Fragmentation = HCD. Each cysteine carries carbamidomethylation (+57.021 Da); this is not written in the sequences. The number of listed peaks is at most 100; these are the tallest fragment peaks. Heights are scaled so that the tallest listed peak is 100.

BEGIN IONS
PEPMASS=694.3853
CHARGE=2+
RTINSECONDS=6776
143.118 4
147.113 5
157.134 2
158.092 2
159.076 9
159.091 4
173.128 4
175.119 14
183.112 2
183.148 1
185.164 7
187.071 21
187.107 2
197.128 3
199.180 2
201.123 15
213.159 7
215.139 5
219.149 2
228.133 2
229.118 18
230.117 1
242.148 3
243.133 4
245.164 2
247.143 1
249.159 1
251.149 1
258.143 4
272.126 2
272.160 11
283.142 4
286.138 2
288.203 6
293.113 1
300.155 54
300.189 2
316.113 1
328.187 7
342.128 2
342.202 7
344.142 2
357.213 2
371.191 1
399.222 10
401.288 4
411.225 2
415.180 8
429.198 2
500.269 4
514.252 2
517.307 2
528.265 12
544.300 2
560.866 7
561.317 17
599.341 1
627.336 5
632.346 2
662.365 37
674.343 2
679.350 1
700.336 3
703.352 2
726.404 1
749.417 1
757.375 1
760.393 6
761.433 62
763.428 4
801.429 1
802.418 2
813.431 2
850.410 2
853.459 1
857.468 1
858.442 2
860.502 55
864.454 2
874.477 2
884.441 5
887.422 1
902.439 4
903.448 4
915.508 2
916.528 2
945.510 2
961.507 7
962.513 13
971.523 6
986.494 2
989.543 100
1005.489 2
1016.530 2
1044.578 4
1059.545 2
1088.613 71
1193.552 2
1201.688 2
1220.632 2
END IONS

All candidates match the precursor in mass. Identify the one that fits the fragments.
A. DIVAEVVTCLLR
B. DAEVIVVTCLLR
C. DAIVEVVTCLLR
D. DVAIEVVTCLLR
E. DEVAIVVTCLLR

(C)
b and y ions that find a matching peak: 14 for A, 14 for B, 16 for C, 13 for D and 12 for E.

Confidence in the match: confident, 99%
Annotation:
| m/z | ion |
|---|---|
| 989.543 | y8+ |
| 1088.613 | y9+ |
| 761.433 | y6+ |
| 860.502 | y7+ |
| 300.155 | b3+ |
| 662.365 | y5+ |
| 187.071 | b2+ |
| 229.118 | int(VE) |
| 561.317 | y4+ |
| 201.123 | int(VT) |
| 175.119 | y1+ |
| 528.265 | b5+ |
| 272.160 | a3+ |
| 399.222 | b4+ |
| 159.076 | a2+ |
| 185.164 | int(IV-CO) |
| 213.159 | int(IV) |
| 342.202 | int(IVE) |
| 328.187 | int(VEV) |
| 288.203 | y2+ |
| 627.336 | b6+ |
| 500.269 | a5+ |
| 173.128 | int(VT-CO) |
| 401.288 | y3+ |
| 300.189 | int(VVT) |
| 158.092 | y1-NH3+ |
| 1201.688 | y10+ |
| 183.112 | int(VT-H2O) |
| 726.404 | b7+ |
| 599.341 | a6+ |